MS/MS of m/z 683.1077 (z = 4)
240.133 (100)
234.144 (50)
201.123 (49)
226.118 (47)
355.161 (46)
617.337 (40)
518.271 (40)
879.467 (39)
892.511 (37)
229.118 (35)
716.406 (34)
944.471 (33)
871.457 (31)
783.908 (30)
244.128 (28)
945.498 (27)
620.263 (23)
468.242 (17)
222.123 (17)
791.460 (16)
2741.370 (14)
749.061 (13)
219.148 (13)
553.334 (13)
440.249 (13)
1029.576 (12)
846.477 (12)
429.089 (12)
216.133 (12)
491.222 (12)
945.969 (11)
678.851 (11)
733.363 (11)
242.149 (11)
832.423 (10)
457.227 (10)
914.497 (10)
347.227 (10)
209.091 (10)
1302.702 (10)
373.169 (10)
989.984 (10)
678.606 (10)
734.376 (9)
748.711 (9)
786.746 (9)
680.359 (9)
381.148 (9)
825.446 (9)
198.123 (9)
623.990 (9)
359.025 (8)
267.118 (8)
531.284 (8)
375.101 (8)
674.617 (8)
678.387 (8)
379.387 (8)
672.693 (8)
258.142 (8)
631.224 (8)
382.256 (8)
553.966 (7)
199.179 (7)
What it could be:
* EKDILDKPQSIC(cam)C(cam)LHTMLSLLSK (99%)
Modified residues: carbamidomethylation on C12 and carbamidomethylation on C13; Elemental formula: C117H201N31O37S3; Monoisotopic mass: 2728.3962 Da; Protein match: Rab3 GTPase-activating protein non-catalytic subunit (RAB3GAP2, Q9H2M9); Location: 781-803; Measured neutral mass: 2728.402 Da
Identified fragments: y2-H2O (216.133), y2 (234.144), b2-H2O (240.133), b2 (258.142), y3 (347.227), b3-H2O (355.161), b3 (373.169), int DILD (457.227), b4-H2O (468.242), y17+++ (672.693), prec-H2O++++ (678.606), prec-NH3++++ (678.851), y19+++ (748.711), y7 (791.460), b7-NH3 (825.446), y8 (892.511), y16++ (944.471), y9 (1029.576), y11 (1302.702)

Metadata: The sample originates from Homo sapiens. The sample: material: cultured cells; fraction: HILIC fraction 11. The peptides come from proteins digested with trypsin. Fragmentation technique: HCD.